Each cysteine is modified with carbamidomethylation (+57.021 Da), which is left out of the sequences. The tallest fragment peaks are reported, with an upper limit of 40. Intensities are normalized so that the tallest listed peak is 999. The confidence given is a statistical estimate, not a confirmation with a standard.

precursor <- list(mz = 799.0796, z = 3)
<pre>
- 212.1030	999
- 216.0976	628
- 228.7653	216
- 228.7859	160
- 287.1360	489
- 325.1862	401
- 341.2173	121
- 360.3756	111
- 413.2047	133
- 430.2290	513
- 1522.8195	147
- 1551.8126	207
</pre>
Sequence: SQAEPGLDQTRPFGIPTGLPNLS
Chance of being right: 0.60
Annotated peaks: 212.10 internal PN | 216.10 b2+ | 287.14 b3+ | 325.19 internal LPN | 413.20 y4-NH3+ | 430.23 y4+

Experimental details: Sampled organism(s): Caenorhabditis elegans. Experimental condition: material: whole animals, neuronal proteins labelled by TurboID; genotype: pkc-1(nj3) loss of function; pan-neuronal TurboID; time: young adult; extract: streptavidin-enriched proteins, total peptides. Digestion protease: trypsin. The spectra come from Q Exactive HF, and fragmentation was by HCD.